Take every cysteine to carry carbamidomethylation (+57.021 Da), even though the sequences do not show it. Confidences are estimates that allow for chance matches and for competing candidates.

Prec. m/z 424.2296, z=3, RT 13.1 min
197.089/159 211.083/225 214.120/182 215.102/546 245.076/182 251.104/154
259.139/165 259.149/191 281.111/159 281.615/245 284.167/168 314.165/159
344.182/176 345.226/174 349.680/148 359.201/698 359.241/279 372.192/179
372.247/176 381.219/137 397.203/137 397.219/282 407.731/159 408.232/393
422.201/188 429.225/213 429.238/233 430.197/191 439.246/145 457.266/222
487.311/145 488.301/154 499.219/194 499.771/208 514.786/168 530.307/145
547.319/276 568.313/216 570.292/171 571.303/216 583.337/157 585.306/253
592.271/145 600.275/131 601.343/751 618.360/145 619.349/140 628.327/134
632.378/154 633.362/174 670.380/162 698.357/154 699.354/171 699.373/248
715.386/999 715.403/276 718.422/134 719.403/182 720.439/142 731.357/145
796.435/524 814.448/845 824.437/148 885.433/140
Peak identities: 359.201 = y_3, 601.343 = y_5, 715.386 = y_6, 814.448 = y_7, 407.731 = y_7^2+, 457.266 = y_8^2+, 583.337 = y_5-H2O, 698.357 = y_6-NH3, 349.680 = y_6-NH3^2+, 570.292 = y_10-H2O^2+
Proposed peptides: {"IEDVVNNKPSR": "high"}
Elemental formula: C53H91N17O19
Theoretical neutral mass: 1269.6677 Da
Precursor error: -0.6 ppm
Backbone bonds with an ion: 5 of 10
Protein: Uncharacterized protein (Fjoh_0657, A5FM81)
Location: 79-89
Organism: Flavobacterium johnsoniae
Order taken from the database: I1-D3, N7-K8, P9-R11

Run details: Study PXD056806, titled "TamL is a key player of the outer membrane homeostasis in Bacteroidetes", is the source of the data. Taxonomy: Flavobacterium johnsoniae. Sample conditions: medium: CYE medium. Cleaved with trypsin. Data acquired on timsTOF Pro.